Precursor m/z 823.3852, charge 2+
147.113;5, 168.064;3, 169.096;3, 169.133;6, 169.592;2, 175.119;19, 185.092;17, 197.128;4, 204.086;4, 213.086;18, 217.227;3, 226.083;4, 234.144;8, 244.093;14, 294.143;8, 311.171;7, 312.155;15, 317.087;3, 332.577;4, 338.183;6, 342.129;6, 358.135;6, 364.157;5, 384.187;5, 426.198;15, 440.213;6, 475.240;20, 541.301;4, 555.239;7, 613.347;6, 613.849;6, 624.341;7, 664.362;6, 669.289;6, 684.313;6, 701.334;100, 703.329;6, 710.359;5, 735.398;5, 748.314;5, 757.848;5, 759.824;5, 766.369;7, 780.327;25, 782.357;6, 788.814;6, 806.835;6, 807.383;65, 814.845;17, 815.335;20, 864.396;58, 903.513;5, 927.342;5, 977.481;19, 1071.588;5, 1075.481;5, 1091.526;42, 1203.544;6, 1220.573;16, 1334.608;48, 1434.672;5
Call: DPVNENLYPEHYR
Probability: 99%
Elemental formula: C73H104N20O24
Calculated mass: 1644.7532 Da
Precursor mass error: +1.6 ppm
Explained intensity: 63%
Bonds covered: 10 of 12
Protein: DNA (cytosine-5)-methyltransferase (Dnmt1, F1LQT9)
Protein's organism: Rattus norvegicus
Observed mass: 1644.756 Da
Residues the ladder does not order: D1-P2, P9-E10
Assigned peaks:
| m/z | ion |
|---|---|
| 169.13 | int PV-CO |
| 175.12 | y1 |
| 185.09 | a2 |
| 197.13 | int PV |
| 213.09 | b2 |
| 226.08 | int NE-H2O |
| 244.09 | int NE |
| 294.14 | b3-H2O |
| 311.17 | int PVN |
| 312.16 | b3 |
| 338.18 | y2 |
| 358.14 | int NEN |
| 364.16 | int PEH |
| 426.20 | b4 |
| 440.21 | int PVNE |
| 475.24 | y3 |
| 555.24 | b5 |
| 669.29 | b6 |
| 684.31 | y5-NH3 |
| 701.33 | y5 |
| 864.40 | y6 |
| 977.48 | y7 |
| 1091.53 | y8 |
| 1203.54 | y9-NH3 |
| 1220.57 | y9 |
| 1334.61 | y10 |

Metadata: This sample is of Rattus norvegicus origin. The sample: material: beta cell line (insulinoma cells); extract: anti-FLAG co-immunoprecipitate, on-bead tryptic digest. The sample was digested using trypsin. Instrument: Q Exactive (fragmentation by HCD).